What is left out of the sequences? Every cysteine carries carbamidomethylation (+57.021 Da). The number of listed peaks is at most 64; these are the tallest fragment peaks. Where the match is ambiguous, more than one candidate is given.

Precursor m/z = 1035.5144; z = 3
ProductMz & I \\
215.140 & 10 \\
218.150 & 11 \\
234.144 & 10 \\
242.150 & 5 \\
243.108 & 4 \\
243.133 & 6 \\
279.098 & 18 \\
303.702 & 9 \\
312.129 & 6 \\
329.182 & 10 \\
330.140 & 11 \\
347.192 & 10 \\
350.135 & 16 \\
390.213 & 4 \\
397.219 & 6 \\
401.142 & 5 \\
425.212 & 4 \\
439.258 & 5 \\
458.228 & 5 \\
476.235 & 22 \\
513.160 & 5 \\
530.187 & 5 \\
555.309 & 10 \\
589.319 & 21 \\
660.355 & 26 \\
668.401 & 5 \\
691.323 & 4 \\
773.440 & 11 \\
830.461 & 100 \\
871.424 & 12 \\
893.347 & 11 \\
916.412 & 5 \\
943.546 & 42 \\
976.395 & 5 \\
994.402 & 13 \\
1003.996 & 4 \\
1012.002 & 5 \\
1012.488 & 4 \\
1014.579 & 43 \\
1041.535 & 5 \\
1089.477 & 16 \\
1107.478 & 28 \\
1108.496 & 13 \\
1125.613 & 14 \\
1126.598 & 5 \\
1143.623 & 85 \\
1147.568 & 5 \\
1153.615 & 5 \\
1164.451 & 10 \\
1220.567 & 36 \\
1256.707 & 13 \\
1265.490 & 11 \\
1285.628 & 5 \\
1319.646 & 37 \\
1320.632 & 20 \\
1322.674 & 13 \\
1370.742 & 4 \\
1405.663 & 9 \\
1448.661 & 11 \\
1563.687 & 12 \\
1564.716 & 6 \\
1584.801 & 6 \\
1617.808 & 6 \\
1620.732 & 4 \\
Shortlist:
#1 YDAYGWHTILVEDGNNIEAIGLAIEEAK	99%
Molecular formula: C140H210N34O46
Calculated mass: 3103.5138 Da
Mass error: +2.4 ppm
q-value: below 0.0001
Residues whose order the peaks leave open: Y1-D2, Y4-H7, E12-G14, A27-K28
Fragment matches:
m/z 215.140: int TI
m/z 218.150: y2
m/z 242.150: int AIG
m/z 243.133: int IE
m/z 279.098: b2
m/z 329.182: y3-H2O
m/z 347.192: y3
m/z 350.135: b3
m/z 401.142: int DGNN
m/z 458.228: y4-H2O
m/z 476.235: y4
m/z 589.319: y5
m/z 660.355: y6
m/z 773.440: y7
m/z 830.461: y8
m/z 893.347: b7
m/z 943.546: y9
m/z 976.395: b8-H2O
m/z 994.402: b8
m/z 1014.579: y10
m/z 1089.477: b9-H2O
m/z 1107.478: b9
m/z 1125.613: y11-H2O
m/z 1126.598: y11-NH3
m/z 1143.623: y11
m/z 1220.567: b10
m/z 1256.707: y12
m/z 1319.646: b11
m/z 1370.742: y13
m/z 1620.732: b14

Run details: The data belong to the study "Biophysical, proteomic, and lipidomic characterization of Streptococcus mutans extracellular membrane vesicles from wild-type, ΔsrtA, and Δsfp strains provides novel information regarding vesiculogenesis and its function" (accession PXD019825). The specimen is from Streptococcus mutans serotype C. Sample conditions: material: cytoplasmic membrane; medium: Terleckyj defined medium; genotype: sfp deletion. Protease used: trypsin. Recorded on Q Exactive HF.